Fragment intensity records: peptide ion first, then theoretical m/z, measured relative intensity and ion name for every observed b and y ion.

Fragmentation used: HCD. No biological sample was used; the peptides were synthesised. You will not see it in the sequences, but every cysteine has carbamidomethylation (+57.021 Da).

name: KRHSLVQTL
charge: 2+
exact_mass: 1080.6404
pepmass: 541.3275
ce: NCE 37
x: [132.102, 233.150, 255.151, 285.203, 311.693, 361.227, 422.262, 425.256, 475.780, 509.294, 622.378, 721.447, 849.505]
intensity: [0.436, 0.598, 0.030, 0.181, 0.413, 0.351, 0.068, 0.314, 0.038, 0.135, 0.724, 1.000, 0.535]
annotation: ["y1", "y2", "b4++", "b2", "b5++", "b6++", "b3", "b7++", "b8++", "b4", "b5", "b6", "b7"]

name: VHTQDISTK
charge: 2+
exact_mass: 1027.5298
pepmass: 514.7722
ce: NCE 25
x: [147.113, 237.135, 248.160, 335.193, 338.182, 448.277, 465.238, 581.268, 691.362, 694.352, 792.410]
intensity: [0.042, 0.655, 0.031, 0.046, 0.086, 0.168, 0.587, 0.117, 0.045, 0.035, 1.000]
annotation: ["y1", "b2", "y2", "y3", "b3", "y4", "y8++", "b5", "y6", "b6", "y7"]

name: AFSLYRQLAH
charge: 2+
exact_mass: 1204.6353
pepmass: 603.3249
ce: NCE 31
x: [156.077, 219.113, 227.114, 306.145, 340.198, 394.214, 419.229, 433.730, 450.756, 468.257, 490.272, 494.272, 525.790, 567.806, 624.358, 738.393, 787.421, 866.452, 900.505, 979.536, 987.537, 1050.573, 1134.605]
intensity: [1.000, 0.146, 0.240, 0.107, 0.025, 0.013, 0.011, 0.018, 0.042, 0.016, 0.010, 0.193, 0.005, 0.116, 0.061, 0.033, 0.133, 0.057, 0.059, 0.146, 0.220, 0.456, 0.008]
annotation: ["y1", "b2", "y2", "b3", "y3", "y6++", "b4", "b7++", "y7++", "y4", "b8++", "y8++", "b9++", "y9++", "y5", "b6", "y6", "b7", "y7", "b8", "y8", "b9", "y9"]

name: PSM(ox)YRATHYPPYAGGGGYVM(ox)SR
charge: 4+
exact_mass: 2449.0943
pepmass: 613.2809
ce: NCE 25
x: [175.119, 254.631, 262.151, 336.163, 364.673, 375.171, 393.184, 407.522, 409.186, 421.695, 450.206, 480.721, 485.724, 494.227, 508.255, 517.906, 536.914, 543.249, 555.921, 562.253, 574.928, 593.935, 610.779, 659.306, 664.309, 671.318, 728.340, 740.838, 776.356, 785.361, 804.867, 833.378, 842.383, 861.888, 890.399, 899.404, 900.412, 970.441, 971.931, 1123.499]
intensity: [0.058, 0.117, 0.099, 0.264, 0.110, 0.074, 0.151, 0.188, 0.481, 0.224, 0.204, 0.109, 0.090, 0.244, 1.000, 0.289, 0.274, 0.058, 0.313, 0.385, 0.244, 0.240, 0.177, 0.107, 0.120, 0.306, 0.288, 0.615, 0.455, 0.242, 0.362, 0.253, 0.369, 0.090, 0.458, 0.351, 0.190, 0.123, 0.168, 0.194]
annotation: ["y1", "y4++", "y2", "y5++", "y6++", "b9+++", "y7++", "b10+++", "y3", "y8++", "y9++", "b8++", "y10++", "b12+++", "y4", "b13+++", "b14+++", "y15+++", "b15+++", "b9++", "b16+++", "b17+++", "b10++", "b11++", "y13++", "y5", "y6", "b12++", "b13++", "y7", "b14++", "b15++", "y8", "b16++", "b17++", "y9", "y17++", "y10", "b18++", "b9"]

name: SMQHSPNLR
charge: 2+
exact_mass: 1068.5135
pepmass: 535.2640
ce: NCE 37
x: [175.119, 219.080, 288.203, 347.138, 362.198, 402.246, 426.228, 484.197, 491.748, 499.299, 571.229, 586.331, 723.390, 851.448]
intensity: [0.181, 0.137, 0.041, 0.050, 0.198, 0.019, 0.021, 0.067, 0.031, 0.683, 0.059, 1.000, 0.731, 0.272]
annotation: ["y1", "b2", "y2", "b3", "y6++", "y3", "y7++", "b4", "y8++", "y4", "b5", "y5", "y6", "y7"]

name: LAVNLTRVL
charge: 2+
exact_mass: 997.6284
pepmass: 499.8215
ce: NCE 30
x: [132.102, 185.128, 231.170, 284.197, 358.227, 384.740, 387.271, 398.240, 407.761, 434.274, 443.279, 488.319, 511.324, 601.403, 715.446, 768.473, 814.515, 867.541, 885.552]
intensity: [0.027, 0.521, 0.028, 0.081, 0.016, 0.067, 0.081, 0.050, 0.087, 0.012, 0.010, 0.432, 0.032, 0.366, 1.000, 0.059, 0.656, 0.028, 0.269]
annotation: ["y1", "b2", "y2", "b3", "y6++", "b7++", "y3", "b4", "y7++", "b8++", "y8++", "y4", "b5", "y5", "y6", "b7", "y7", "b8", "y8"]

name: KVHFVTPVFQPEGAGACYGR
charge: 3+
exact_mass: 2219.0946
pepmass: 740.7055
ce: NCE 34
x: [175.119, 232.140, 365.230, 405.237, 454.771, 512.298, 519.227, 555.234, 592.335, 611.366, 626.271, 683.293, 712.414, 754.330, 811.352, 908.535, 940.394, 1037.447, 1055.604, 1183.662]
intensity: [0.720, 0.044, 0.068, 0.135, 0.085, 0.064, 0.274, 0.088, 0.042, 0.107, 0.073, 0.268, 0.202, 0.058, 0.487, 0.225, 0.185, 1.000, 0.074, 0.076]
annotation: ["y1", "y2", "b3", "b7++", "b8++", "b4", "y10++", "y4", "b10++", "b5", "y5", "y6", "b6", "y7", "y8", "b8", "y9", "y10", "b9", "b10"]

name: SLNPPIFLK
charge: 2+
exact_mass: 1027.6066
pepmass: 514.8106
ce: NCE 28
x: [147.113, 201.123, 260.197, 309.205, 315.166, 357.731, 407.265, 412.219, 414.753, 471.295, 520.349, 617.402, 714.455, 828.498, 882.508]
intensity: [0.024, 0.405, 0.014, 0.039, 0.118, 0.203, 0.041, 0.004, 0.183, 0.007, 0.010, 0.201, 1.000, 0.625, 0.004]
annotation: ["y1", "b2", "y2", "y5++", "b3", "y6++", "y3", "b4", "y7++", "y8++", "y4", "y5", "y6", "y7", "b8"]

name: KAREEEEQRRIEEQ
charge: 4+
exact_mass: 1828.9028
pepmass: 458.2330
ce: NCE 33
x: [147.076, 178.624, 200.139, 276.119, 363.188, 372.188, 415.728, 436.709, 438.229, 479.757, 518.246, 518.938, 544.264, 544.278, 561.952, 567.943, 608.799, 673.321, 737.842, 743.368, 851.411]
intensity: [0.124, 0.003, 0.007, 0.005, 0.002, 0.008, 0.024, 0.019, 0.024, 0.157, 0.010, 0.020, 0.077, 0.077, 0.128, 1.000, 0.025, 0.031, 0.015, 0.005, 0.005]
annotation: ["y1", "b3++", "b2", "y2", "y8+++", "b6++", "y6++", "b7++", "b10+++", "y7++", "y4", "b12+++", "y12+++", "y8++", "b13+++", "y13+++", "y9++", "y10++", "y11++", "b6", "y13++"]

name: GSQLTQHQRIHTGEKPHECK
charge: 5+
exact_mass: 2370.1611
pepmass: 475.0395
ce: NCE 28
x: [145.061, 147.113, 273.119, 307.143, 335.652, 362.506, 386.203, 399.700, 408.193, 436.186, 440.717, 497.921, 540.607, 543.256, 573.245, 586.294, 628.980, 662.662, 670.298, 700.357]
intensity: [1.000, 0.050, 0.191, 0.395, 0.507, 0.193, 0.047, 0.127, 0.071, 0.107, 0.079, 0.206, 0.631, 0.418, 0.168, 0.965, 0.305, 0.827, 0.311, 0.223]
annotation: ["b2", "y1", "b3", "y2", "y5++", "y9+++", "b4", "y6++", "y10+++", "y3", "b8++", "y12+++", "y13+++", "y9++", "y4", "y14+++", "y15+++", "y16+++", "y5", "y17+++"]